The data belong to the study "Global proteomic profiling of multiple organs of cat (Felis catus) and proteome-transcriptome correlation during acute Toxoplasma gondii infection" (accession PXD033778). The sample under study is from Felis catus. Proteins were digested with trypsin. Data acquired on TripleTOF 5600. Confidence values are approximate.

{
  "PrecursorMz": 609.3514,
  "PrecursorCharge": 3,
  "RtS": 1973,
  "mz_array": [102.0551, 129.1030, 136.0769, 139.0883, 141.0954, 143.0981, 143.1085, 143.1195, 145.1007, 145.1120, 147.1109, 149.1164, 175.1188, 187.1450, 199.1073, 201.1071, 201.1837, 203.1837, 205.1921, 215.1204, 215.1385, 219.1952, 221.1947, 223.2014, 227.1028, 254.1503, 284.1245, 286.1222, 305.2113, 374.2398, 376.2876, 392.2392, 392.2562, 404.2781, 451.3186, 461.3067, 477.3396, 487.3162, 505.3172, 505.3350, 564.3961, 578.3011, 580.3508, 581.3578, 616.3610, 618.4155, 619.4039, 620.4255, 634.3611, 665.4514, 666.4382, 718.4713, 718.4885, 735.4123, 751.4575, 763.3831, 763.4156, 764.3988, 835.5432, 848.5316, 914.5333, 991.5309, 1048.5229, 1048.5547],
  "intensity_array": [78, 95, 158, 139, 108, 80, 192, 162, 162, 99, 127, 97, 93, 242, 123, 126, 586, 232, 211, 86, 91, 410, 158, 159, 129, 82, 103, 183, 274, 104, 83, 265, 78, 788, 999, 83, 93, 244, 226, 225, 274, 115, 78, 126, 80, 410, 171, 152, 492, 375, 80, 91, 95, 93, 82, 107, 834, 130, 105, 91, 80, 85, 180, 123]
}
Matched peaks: imm. E 102.0551, internal PMG 286.1222, cleaved tag 305.2113, a1 376.2876, b1 404.2781, y1 451.3186, a2 477.3396, b2-H2O 487.3162, b2 505.3350, y2 564.3961, b3-H2O 616.3610, b3 634.3611, y3 665.4514, a4 735.4123, b4 763.4156, y5 835.5432, b7 1048.5229
Putative peptide: [iTRAQ8plex]-VTEEPMGITLK[iTRAQ8plex] (99%)
PTMs: an iTRAQ 8-plex tag on the N-terminus and an iTRAQ 8-plex tag on K11; Calculated monoisotopic mass: 1825.0480 Da; Error: -8.6 ppm; Residues whose order the peaks leave open: P5-M6